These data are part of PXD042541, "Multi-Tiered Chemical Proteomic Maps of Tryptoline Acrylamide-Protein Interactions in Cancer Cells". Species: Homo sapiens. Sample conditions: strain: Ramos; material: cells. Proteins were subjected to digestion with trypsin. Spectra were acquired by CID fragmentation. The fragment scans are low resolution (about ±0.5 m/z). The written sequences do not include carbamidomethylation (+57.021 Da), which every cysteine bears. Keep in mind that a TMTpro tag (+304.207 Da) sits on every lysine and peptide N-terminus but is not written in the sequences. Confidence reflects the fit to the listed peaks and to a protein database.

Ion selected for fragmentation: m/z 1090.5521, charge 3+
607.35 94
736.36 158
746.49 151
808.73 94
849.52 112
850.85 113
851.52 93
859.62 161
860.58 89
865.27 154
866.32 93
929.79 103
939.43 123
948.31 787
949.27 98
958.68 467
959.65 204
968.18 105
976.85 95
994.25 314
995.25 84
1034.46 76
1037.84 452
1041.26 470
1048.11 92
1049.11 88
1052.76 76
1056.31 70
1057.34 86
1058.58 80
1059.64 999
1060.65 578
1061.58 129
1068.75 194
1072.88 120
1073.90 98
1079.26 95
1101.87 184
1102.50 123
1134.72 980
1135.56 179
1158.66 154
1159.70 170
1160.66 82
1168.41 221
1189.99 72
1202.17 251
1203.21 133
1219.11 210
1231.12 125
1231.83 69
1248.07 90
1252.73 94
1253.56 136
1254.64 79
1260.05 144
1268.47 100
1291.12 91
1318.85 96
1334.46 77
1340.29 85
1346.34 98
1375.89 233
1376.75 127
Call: SQLLLVNSTQDNNYGCVPLLEDSETR
Match confidence: fairly confident
Mods: only the fixed ones | Chemical formula: C132[13C]7H226N36[15N]2O50S | Monoisotopic mass: 3268.6206 Da | Precursor mass error: +4.2 ppm | Matched intensity: 41% | Bond coverage: 12 of 25 | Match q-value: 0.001 | Organism: Homo sapiens | Residues whose order the peaks leave open: S1-Q2, N7-S8, T9-Y14, P18-L19, D22-R26
What each peak is: {"607.35": "y5", "736.36": "y6", "849.52": "y7", "1059.64": "y9", "1158.66": "y10", "1056.31": "y18 2+", "1375.89": "y24 2+", "746.49": "b4", "859.62": "b5", "958.68": "b6", "1159.70": "b8", "948.31": "b14 2+", "976.85": "b15 2+", "1202.17": "b19-H2O 2+", "860.58": "b5 13C", "959.65": "b6 13C", "1060.65": "y9 13C", "1160.66": "b8 13C"}